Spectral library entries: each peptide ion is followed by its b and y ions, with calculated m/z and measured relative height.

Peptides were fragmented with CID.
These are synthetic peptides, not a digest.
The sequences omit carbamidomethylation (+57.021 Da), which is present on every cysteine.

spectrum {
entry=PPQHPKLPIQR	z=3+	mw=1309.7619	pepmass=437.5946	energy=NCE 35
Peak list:
(175.1190; 4) = y1,(195.1128; 2) = b2,(257.1608; 21) = y4++,(303.1775; 8) = y2,(313.7029; 9) = y5++,
(323.1714; 3) = b3,(343.1927; 29) = b6++,(377.7503; 3) = y6++,(399.7347; 56) = b7++,(416.2616; 12) = y3,
(426.2767; 96) = y7++,(460.2303; 44) = b4,(494.8062; 3) = y8++,(504.8031; 4) = b9++,(513.3143; 67) = y4,
(557.2831; 5) = b5,(558.8354; 4) = y9++,(568.8324; 5) = b10++,(607.3618; 100) = y10++,(626.3984; 24) = y5,
(685.3780; 7) = b6,(798.4621; 6) = b7,(851.5461; 3) = y7
}

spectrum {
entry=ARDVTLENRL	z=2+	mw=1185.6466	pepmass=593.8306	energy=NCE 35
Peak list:
(228.1455; 10) = b2,(272.1479; 7) = b5++,(343.1725; 21) = b3,(402.2459; 83) = y3,(442.2408; 7) = b4,
(528.2833; 38) = b9++,(531.2885; 14) = y4,(543.2885; 7) = b5,(644.3726; 10) = y5,(656.3726; 21) = b6,
(745.4203; 24) = y6,(785.4152; 100) = b7,(844.4887; 28) = y7,(899.4581; 10) = b8,(959.5156; 31) = y8
}

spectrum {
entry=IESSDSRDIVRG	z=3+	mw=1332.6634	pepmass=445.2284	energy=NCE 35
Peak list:
(243.1339; 17) = b2,(330.1660; 1) = b3,(401.7301; 32) = y7++,(459.2436; 1) = y8++,(502.7596; 5) = y9++,
(532.2249; 7) = b5,(546.2756; 100) = y10++,(610.7969; 31) = y11++
}

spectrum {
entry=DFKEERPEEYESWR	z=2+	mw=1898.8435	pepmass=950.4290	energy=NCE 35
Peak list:
(448.2303; 8) = y3,(520.2402; 1) = b4,(626.2913; 9) = y9++,(649.2828; 1) = b5,(690.8126; 16) = y10++,
(740.3362; 12) = y5,(755.3339; 2) = y11++,(805.3839; 7) = b6,(819.3813; 3) = y12++,(863.3732; 2) = b13++,
(869.3788; 11) = y6,(892.9156; 100) = y13++,(1031.4792; 8) = b8,(1095.4741; 19) = y8,(1160.5219; 7) = b9,
(1251.5753; 2) = y9,(1452.6278; 8) = b11,(1725.7391; 2) = b13
}

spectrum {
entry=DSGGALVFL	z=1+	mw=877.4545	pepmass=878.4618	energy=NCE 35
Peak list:
(388.1463; 4) = b5,(491.3228; 2) = y4,(501.2303; 22) = b6,(600.2988; 100) = b7,(676.4028; 4) = y7,
(747.3672; 75) = b8,(763.4349; 2) = y8
}

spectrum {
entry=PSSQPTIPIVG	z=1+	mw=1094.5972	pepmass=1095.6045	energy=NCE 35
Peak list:
(385.2445; 4) = y4,(400.1827; 9) = b4,(497.2354; 1) = b5,(498.3286; 1) = y5,(598.2831; 2) = b6,
(696.4291; 15) = y7,(711.3672; 100) = b7,(808.4199; 3) = b8,(824.4876; 2) = y8,(911.5197; 2) = y9,
(921.5040; 15) = b9,(998.5517; 1) = y10,(1020.5724; 44) = b10
}

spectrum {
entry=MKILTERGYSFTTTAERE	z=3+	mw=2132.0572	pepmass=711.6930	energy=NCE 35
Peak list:
(260.1427; 3) = b2,(304.1616; 1) = y2,(358.7042; 2) = b6++,(373.2268; 5) = b3,(433.2041; 2) = y3,
(436.7548; 1) = b7++,(486.3109; 4) = b4,(504.2412; 5) = y4,(546.7972; 5) = b9++,(587.3585; 2) = b5,
(590.3132; 4) = b10++,(602.7776; 2) = y10++,(605.2889; 8) = y5,(631.2884; 1) = y11++,(663.8474; 13) = b11++,
(706.3366; 3) = y6,(764.8951; 5) = b13++,(773.8602; 5) = y13++,(807.3843; 12) = y7,(815.4189; 7) = b14++,
(824.3841; 14) = y14++,(850.9374; 4) = b15++,(872.5023; 6) = b7,(880.9261; 52) = y15++,(915.4587; 2) = b16++,
(929.5237; 11) = b8,(937.4681; 100) = y16++,(954.4527; 5) = y8,(993.5093; 7) = b17++,(1001.5156; 6) = y17++,
(1041.4847; 3) = y9
}

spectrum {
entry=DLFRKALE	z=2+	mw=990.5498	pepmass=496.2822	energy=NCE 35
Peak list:
(148.0604; 4) = y1,(229.1183; 10) = b2,(261.1445; 14) = y2,(308.6925; 3) = y5++,(332.1816; 1) = y3,
(366.2136; 7) = b6++,(376.1867; 1) = b3,(382.2267; 20) = y6++,(422.7556; 31) = b7++,(438.7687; 100) = y7++,
(460.2766; 6) = y4,(532.2878; 6) = b4,(616.3777; 54) = y5,(660.3828; 17) = b5,(731.4199; 22) = b6,
(763.4461; 19) = y6,(844.5040; 11) = b7
}

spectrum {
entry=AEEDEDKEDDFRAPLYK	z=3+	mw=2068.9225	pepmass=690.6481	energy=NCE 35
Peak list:
(310.1761; 3) = y2,(447.7634; 100) = y7++,(505.2769; 10) = y8++,(520.3130; 2) = y4,(562.7904; 4) = y9++,
(591.3501; 2) = y5,(627.3117; 4) = y10++,(662.2466; 1) = b11++,(740.2971; 2) = b12++,(748.8726; 10) = y12++,
(775.8157; 1) = b13++,(813.3939; 7) = y13++,(870.9074; 12) = y14++,(880.8841; 9) = b15++,(894.5196; 2) = y7,
(935.4287; 22) = y15++,(946.3636; 2) = b8,(962.4158; 14) = b16++,(1009.5466; 1) = y8,(1061.3905; 4) = b9,
(1176.4175; 29) = b10
}

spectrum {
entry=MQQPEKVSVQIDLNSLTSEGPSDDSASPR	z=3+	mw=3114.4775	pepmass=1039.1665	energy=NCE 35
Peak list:
(359.2037; 9) = y3,(374.1670; 1) = y7++,(388.1649; 3) = b3,(417.6830; 1) = y8++,(430.2408; 3) = y4,
(466.2094; 4) = y9++,(485.2177; 3) = b4,(494.7202; 2) = y10++,(517.2729; 8) = y5,(559.2415; 1) = y11++,
(578.2950; 1) = b10++,(602.7574; 3) = y12++,(614.2603; 2) = b5,(632.2998; 7) = y6,(634.8370; 3) = b11++,
(653.2813; 5) = y13++,(692.3505; 9) = b12++,(709.8234; 2) = y14++,(742.3552; 4) = b6,(747.3268; 7) = y7,
(748.8925; 6) = b13++,(753.3394; 12) = y15++,(805.9140; 7) = b14++,(810.3608; 6) = y16++,(834.3588; 2) = y8,
(841.4236; 13) = b7,(849.4300; 15) = b15++,(866.9028; 10) = y17++,(905.9720; 21) = b16++,(924.4163; 6) = y18++,
(928.4557; 13) = b8,(931.4116; 58) = y9,(956.4958; 23) = b17++,(980.9584; 9) = y19++,(988.4330; 100) = y10,
(1000.0119; 14) = b18++,(1027.5240; 35) = b9,(1064.5332; 17) = b19++,(1093.0439; 25) = b20++,(1094.5219; 4) = y21++,
(1117.4756; 28) = y11,(1138.0378; 6) = y22++,(1141.5703; 8) = b21++,(1155.5826; 7) = b10,(1185.0863; 11) = b22++,
(1187.5720; 5) = y23++,(1204.5077; 52) = y12,(1242.5997; 13) = b23++,(1251.6195; 2) = y24++,(1268.6667; 19) = b11,
(1300.1133; 14) = b24++,(1305.5553; 45) = y13,(1316.1409; 2) = y25++,(1343.6293; 9) = b25++,(1364.6672; 17) = y26++,
(1379.1478; 9) = b26++,(1383.6937; 12) = b12,(1418.6394; 7) = y14,(1422.6638; 19) = b27++,(1428.6965; 7) = y27++,
(1471.1902; 4) = b28++,(1492.7258; 3) = y28++,(1496.7777; 6) = b13,(1505.6714; 11) = y15,(1610.8207; 4) = b14,
(1619.7144; 4) = y16,(1697.8527; 2) = b15,(1732.7985; 1) = y17,(1810.9368; 2) = b16,(1911.9845; 2) = b17
}

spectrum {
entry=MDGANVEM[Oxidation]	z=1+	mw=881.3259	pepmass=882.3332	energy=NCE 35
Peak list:
(295.0958; 10) = y2,(304.0962; 1) = b3,(375.1333; 2) = b4,(394.1642; 9) = y3,(489.1762; 17) = b5,
(508.2072; 20) = y4,(579.2443; 6) = y5,(588.2446; 100) = b6,(636.2657; 27) = y6,(717.2872; 86) = b7,
(751.2927; 7) = y7
}

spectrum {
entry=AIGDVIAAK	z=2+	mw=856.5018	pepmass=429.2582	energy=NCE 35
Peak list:
(185.1284; 25) = b2,(289.1870; 2) = y3,(357.1768; 2) = b4,(393.7396; 2) = y8++,(402.2711; 2) = y4,
(456.2453; 2) = b5,(501.3395; 3) = y5,(569.3293; 2) = b6,(616.3665; 2) = y6,(640.3665; 1) = b7,
(673.3879; 100) = y7,(711.4036; 1) = b8
}